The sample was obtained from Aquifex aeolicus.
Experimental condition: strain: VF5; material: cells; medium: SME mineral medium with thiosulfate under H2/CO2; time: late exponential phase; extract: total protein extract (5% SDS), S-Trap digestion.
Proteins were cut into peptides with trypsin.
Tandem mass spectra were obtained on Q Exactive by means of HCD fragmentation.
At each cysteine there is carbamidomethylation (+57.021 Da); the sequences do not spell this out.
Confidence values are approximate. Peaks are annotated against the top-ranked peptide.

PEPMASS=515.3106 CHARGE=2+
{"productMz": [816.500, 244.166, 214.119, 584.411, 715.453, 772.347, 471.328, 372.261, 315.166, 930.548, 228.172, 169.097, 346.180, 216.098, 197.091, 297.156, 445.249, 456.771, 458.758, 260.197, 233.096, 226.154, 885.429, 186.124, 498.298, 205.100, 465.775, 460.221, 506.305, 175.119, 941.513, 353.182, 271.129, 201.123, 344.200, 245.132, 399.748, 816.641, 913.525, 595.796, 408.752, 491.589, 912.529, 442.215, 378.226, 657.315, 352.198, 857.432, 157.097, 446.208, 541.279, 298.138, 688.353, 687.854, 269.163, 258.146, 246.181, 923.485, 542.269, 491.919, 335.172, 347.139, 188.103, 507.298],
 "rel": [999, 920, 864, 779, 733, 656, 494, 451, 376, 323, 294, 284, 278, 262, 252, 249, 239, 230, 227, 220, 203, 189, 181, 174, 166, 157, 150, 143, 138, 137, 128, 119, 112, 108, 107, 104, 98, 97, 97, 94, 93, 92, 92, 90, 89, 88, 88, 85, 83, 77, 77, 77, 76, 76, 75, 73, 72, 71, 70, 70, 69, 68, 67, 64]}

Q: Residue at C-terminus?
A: Lysine, written K.

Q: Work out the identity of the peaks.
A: 816.500 = y_7; 244.166 = y_2; 214.119 = b_2; 584.411 = y_5; 715.453 = y_6; 471.328 = y_4; 372.261 = y_3; 315.166 = b_3; 930.548 = y_8; 228.172 = internal VK; 346.180 = internal TMI; 216.098 = internal NT; 197.091 = b_2-NH3; 297.156 = b_3-H2O; 445.249 = internal TMIV; 456.771 = y_8-H2O^2; 233.096 = internal TM; 226.154 = y_2-H2O; 186.124 = a_2; 205.100 = internal TM-CO; 465.775 = y_8^2; 460.221 = internal NTMI; 506.305 = p-H2O^2; 344.200 = internal MIV; 245.132 = internal MI; 399.748 = y_7-H2O^2; 913.525 = y_8-NH3; 408.752 = y_7^2; 912.529 = y_8-H2O; 446.208 = b_4; 541.279 = b_5-H2O; 298.138 = b_3-NH3; 542.269 = b_5-NH3; 347.139 = internal NTM; 188.103 = internal NT-CO

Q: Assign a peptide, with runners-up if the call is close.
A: VNTMIVKPK (prob. 99%)